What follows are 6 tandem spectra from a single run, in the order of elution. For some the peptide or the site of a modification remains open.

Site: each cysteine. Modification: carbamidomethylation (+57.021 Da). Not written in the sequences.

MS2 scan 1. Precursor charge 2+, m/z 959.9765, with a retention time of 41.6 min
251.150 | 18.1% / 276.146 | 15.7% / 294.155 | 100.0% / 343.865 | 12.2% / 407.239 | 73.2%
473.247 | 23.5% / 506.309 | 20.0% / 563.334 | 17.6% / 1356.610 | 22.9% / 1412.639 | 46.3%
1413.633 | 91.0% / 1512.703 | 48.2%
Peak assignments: 473.25 y5+ | 1412.64 y16+ | 294.16 b3+ | 407.24 b4+ | 506.31 b5+ | 563.33 b6+ | 276.15 b3-H2O+ | 251.15 internal-HL | 1413.63 y16+ isotope
Candidate: GVHLVGPADGELAGGDSGPGR isolated at M+1 (probable)
Modified residues: none | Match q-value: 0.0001

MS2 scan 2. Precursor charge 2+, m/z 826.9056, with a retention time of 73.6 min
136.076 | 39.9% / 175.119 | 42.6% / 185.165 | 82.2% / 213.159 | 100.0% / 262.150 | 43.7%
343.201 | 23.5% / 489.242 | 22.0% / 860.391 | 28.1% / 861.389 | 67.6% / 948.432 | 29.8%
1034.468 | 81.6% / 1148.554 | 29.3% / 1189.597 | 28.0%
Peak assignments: 175.12 y1+ | 262.15 y2+ | 860.39 y7+ | 1034.47 y9+ | 213.16 b2+ | 185.17 a2+ | 136.08 immonium Y | 861.39 y7+ isotope
Candidate: VLEYLSSPEWADSR isolated at M+1 (probable)
Modified residues: none | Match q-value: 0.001

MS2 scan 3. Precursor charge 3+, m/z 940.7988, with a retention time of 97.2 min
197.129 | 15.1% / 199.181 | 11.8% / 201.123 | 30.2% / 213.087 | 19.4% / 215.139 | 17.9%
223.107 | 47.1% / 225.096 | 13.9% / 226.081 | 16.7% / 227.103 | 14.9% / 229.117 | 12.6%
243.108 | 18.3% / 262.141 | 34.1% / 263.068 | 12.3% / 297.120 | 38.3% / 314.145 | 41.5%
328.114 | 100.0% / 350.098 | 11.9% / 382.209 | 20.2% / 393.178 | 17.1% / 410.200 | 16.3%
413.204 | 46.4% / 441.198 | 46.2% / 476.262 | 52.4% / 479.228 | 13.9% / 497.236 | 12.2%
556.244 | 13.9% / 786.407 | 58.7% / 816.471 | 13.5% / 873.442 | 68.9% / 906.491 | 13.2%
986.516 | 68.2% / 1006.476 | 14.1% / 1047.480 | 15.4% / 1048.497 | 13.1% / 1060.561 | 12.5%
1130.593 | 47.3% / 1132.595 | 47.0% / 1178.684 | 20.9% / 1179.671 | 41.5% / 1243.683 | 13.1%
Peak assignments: 262.14 y2+ | 393.18 y3+ | 556.24 y4+ | 1047.48 y9+ | 243.11 b2+ | 314.15 b3+ | 225.10 b2-H2O+ | 226.08 b2-NH3+ | 297.12 b3-NH3+ | 410.20 b4-NH3+ | 497.24 b5-NH3+
Candidate: QNALSVIAVSDRGTMLDASSVFYMDK isolated at M+2 (uncertain)

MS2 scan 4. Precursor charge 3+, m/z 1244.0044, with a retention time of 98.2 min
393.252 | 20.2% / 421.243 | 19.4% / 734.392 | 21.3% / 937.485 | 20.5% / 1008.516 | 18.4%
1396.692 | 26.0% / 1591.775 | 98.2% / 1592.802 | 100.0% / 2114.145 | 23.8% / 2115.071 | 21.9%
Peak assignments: 937.49 y8+ | 1008.52 y9+ | 1591.78 y15+ | 2114.15 y20+ | 421.24 b4-NH3+ | 734.39 b7-NH3+
Candidate: QPLVANQLQLSITHAPIIAQPVAANMAGYDQSLVR isolated at M+2 (outside chance); else QPLVAN[Deamidated]QLQLSITHAPIIAQPVAANMAGYDQSLVR isolated at M+1 (outside chance); else QPLVANQLQLSITHAPIIAQ[Deamidated]PVAANMAGYDQSLVR isolated at M+1 (outside chance)
Deamidation and a 13C precursor both add about 1 Da.

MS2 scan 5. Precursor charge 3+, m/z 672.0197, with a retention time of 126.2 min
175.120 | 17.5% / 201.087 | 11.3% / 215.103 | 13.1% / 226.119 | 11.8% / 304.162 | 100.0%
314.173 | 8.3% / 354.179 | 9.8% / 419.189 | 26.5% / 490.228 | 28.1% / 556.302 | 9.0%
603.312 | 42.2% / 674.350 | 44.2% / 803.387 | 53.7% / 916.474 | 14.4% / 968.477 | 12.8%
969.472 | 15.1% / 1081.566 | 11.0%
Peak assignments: 175.12 y1+ | 304.16 y2+ | 419.19 y3+ | 490.23 y4+ | 603.31 y5+ | 674.35 y6+ | 803.39 y7+ | 916.47 y8+ | 215.10 b2+ | 201.09 internal-AE | 226.12 internal-PQ | 314.17 internal-IAE | 354.18 internal-PQQ
Candidate: VDTPQQIAELLEALADER isolated at M+3 (secure)
Modified residues: none | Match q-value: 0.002

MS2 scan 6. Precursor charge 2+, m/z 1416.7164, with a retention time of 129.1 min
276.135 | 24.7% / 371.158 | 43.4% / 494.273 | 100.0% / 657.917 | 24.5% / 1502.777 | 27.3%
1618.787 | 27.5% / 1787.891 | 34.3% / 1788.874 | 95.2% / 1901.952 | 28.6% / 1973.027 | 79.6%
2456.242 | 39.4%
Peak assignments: 494.27 y4+ | 1502.78 y13+ | 1787.89 y16+ | 276.14 b3+ | 371.16 internal-PGTD
Candidate: AGFTPGTDIALGLDVAATEFFKDGVYR isolated at M+1 (uncertain)

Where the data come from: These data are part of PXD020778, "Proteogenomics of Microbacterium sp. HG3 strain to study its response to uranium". The analysed material came from Microbacterium sp. Conditions of this sample: strain: HG3. The digestion used trypsin. Tandem mass spectra were obtained on Q Exactive HF.